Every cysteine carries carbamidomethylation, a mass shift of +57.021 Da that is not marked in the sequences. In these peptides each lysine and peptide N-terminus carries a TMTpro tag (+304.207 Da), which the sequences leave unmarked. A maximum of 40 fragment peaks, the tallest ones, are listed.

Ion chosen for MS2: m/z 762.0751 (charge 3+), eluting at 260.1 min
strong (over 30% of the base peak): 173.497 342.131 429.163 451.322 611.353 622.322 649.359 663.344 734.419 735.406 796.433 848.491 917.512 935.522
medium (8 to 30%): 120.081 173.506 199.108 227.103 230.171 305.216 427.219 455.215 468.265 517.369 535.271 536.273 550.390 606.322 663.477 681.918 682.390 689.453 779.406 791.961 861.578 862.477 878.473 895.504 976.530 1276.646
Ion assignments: 451.322 (y1), 611.353 (y2), 682.390 (y3), 796.433 (y4), 895.504 (y5), 622.322 (b3), 735.406 (b4), 848.491 (b5), 935.522 (b6), 1276.646 (b9), 779.406 (y4-NH3), 878.473 (y5-NH3), 917.512 (b6-H2O), 199.108 (internal PE-CO), 227.103 (internal PE), 342.131 (internal PED), 427.219 (internal LSPE), 429.163 (internal SPED), 455.215 (internal PEDL), 305.216 (cleaved tag)
Putative peptide: GMELLSPEDLVNACK [firm]
Mods: only the fixed ones | Formula: C86[13C]14H168N20[15N]4O31S2 | Calculated mass: 2283.2100 Da | Precursor mass error: -2.8 ppm | Intensity explained: 71% | Bonds covered: 10 of 14 | Organism: Mus musculus | Neutral mass: 2283.203 Da

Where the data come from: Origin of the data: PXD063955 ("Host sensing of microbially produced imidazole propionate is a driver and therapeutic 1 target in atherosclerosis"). In terms of species, the sample is from Mus musculus. The digestion used trypsin. Setup: Orbitrap Fusion, HCD.